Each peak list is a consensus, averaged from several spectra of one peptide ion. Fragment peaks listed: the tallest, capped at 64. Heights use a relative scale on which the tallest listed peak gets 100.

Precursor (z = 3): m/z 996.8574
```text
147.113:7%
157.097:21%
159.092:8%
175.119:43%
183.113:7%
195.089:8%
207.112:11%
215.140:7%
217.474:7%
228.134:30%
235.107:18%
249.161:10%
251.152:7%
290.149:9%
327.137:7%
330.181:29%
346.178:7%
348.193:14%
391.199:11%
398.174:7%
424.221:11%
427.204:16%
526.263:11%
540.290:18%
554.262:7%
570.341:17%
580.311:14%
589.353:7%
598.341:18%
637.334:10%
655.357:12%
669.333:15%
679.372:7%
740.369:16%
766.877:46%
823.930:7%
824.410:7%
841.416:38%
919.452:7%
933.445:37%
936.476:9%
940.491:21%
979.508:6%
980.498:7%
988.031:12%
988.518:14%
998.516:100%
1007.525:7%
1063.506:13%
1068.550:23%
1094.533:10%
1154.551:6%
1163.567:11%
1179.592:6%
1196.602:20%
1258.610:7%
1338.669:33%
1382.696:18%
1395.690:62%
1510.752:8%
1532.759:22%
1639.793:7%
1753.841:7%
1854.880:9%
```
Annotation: y1 = 175.119; internal FSI-H2O = 330.181; internal FSI = 348.193; y5 = 637.334; y14++ = 766.877; y8-NH3 = 919.452; y8 = 936.476; b9-NH3 = 979.508; b9-NH3 isotope = 980.498; y18-NH3++ = 988.518; y9 = 1007.525; y10 = 1094.533; y12 = 1338.669; y13 = 1395.690; y14 = 1532.759
Matches:
#1 VAKTIDDPRFSIIHGPFSALGEYVAER	90%
Mods: none
Protein: Ribosomal RNA small subunit methyltransferase H (rsmH, P60390)

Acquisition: The biological material was derived from Escherichia coli. Note that fragmentation was by HCD.